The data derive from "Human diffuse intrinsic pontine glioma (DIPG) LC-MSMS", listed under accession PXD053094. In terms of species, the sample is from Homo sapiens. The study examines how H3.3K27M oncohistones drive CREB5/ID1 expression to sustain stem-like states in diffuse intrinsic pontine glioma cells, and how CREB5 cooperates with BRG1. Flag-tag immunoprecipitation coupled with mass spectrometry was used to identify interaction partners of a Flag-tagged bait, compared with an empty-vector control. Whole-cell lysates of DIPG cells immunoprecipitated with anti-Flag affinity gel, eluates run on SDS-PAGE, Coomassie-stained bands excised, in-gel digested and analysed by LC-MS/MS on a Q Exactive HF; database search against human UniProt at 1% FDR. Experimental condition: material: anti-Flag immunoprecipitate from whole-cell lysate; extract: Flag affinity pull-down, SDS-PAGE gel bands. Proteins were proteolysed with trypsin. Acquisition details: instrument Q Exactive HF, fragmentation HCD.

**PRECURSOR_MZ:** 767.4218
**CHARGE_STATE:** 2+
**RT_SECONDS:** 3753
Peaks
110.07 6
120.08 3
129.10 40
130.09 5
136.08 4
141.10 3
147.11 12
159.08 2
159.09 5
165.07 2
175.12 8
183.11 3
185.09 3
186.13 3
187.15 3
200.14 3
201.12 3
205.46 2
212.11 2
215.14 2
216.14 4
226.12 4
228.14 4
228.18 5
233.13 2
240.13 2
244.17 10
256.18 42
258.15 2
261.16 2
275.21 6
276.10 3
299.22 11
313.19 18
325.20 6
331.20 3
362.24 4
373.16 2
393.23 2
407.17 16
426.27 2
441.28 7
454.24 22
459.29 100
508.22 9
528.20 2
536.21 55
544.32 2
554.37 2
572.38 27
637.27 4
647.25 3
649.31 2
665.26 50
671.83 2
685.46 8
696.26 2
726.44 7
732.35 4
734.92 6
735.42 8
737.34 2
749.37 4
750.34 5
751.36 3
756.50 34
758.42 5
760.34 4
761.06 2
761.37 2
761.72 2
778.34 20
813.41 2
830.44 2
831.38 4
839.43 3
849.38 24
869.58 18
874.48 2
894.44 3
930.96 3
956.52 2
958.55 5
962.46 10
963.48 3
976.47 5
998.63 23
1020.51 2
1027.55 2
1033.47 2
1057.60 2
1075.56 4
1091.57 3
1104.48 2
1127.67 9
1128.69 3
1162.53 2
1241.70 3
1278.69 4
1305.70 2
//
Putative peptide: RVC[+47.9847]EEIAIIPSKK (90%)
Elemental formula: C65H116N18O22S
Mass error: +3.8 ppm
Protein's organism: Homo sapiens
Measured neutral mass: 1532.829 Da
Residues whose order the peaks leave open: R1-V2
Fragment annotation:
  129.10 y1-H2O
  130.09 y1-NH3
  147.11 y1
  185.09 int. PS
  228.18 a2
  256.18 b2
  275.21 y2
  313.19 int. PSK
  362.24 y3
  407.17 b3
  426.27 int. IPSK
  441.28 y4-H2O
  459.29 y4
  508.22 a4
  536.21 b4
  554.37 y5-H2O
  572.38 y5
  647.25 b5-H2O
  665.26 b5
  685.46 y6
  750.34 a6
  756.50 y7
  758.42 p-H2O 2+
  778.34 b6
  849.38 b7
  869.58 y8
  962.46 b8
  998.63 y9
  1075.56 b9
  1127.67 y10